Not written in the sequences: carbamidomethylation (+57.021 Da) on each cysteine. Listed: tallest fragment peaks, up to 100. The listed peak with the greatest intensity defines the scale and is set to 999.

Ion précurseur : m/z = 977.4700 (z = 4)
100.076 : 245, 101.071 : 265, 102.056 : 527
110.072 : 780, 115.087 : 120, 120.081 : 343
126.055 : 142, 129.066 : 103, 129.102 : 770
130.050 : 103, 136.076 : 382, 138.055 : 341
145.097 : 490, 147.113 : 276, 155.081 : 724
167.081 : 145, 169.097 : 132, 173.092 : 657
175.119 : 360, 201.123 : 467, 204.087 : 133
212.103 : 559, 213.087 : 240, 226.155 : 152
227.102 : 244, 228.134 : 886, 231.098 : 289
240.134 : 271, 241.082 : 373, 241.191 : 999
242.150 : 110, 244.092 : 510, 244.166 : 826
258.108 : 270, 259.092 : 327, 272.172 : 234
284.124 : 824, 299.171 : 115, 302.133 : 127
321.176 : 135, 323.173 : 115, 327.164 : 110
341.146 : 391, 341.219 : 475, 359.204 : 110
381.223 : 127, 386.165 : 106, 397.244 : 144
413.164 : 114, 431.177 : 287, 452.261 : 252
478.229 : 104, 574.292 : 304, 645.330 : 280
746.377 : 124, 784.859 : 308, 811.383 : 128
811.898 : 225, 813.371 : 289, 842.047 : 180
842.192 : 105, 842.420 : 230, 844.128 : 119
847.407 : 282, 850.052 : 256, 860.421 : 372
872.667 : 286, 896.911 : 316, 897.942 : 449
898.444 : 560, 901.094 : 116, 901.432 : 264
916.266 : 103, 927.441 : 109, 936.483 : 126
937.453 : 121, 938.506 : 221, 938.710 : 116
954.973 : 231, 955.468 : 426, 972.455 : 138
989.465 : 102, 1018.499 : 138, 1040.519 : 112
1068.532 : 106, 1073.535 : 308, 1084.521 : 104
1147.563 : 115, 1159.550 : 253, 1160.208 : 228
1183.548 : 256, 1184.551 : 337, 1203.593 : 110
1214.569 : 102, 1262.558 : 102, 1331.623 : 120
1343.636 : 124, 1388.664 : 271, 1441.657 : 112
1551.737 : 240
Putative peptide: ATEEPEDVRSEAALDQEQITAAYSVEHNQLEAHPK picked at isotope +1 - highly likely
Molecular formula: C165H257N47O63; Calculated monoisotopic mass: 3904.8351 Da; Intensity explained: 38%; Bond coverage: 15 of 34; Protein's organism: Homo sapiens; Observed mass: 3905.851 Da (M+1 peak)
Fragment matches: Imm-Q = 101.07; Imm-E = 102.06; Imm-H = 110.07; y1-H2O = 129.10; Imm-Y = 136.08; a2 = 145.10; y1 = 147.11; b2-H2O = 155.08; b2 = 173.09; y2-H2O = 226.16; y2 = 244.17; b3-H2O = 284.12; b3 = 302.13; y3 = 381.22; QEQ internal = 386.17; b4-H2O = 413.16; b4 = 431.18; y4 = 452.26; y14^2 = 811.90; y15^2 = 847.41; y16^2 = 897.94; y16^2 iso1 = 898.44; y8 = 936.48; y18^2 = 1018.50; y9 = 1073.54; b25-H2O^2 = 1343.64; y12 = 1388.66; y13 = 1551.74

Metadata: Species sampled: Homo sapiens. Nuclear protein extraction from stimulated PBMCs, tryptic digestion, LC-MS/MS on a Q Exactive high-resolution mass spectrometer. Experimental condition: material: peripheral blood mononuclear cells; treatment: inflammatory stimulation; extract: nuclear proteins; method: Q Exactive LC-MS/MS. Proteolytic enzyme: trypsin. MS2 fragmentation method: HCD.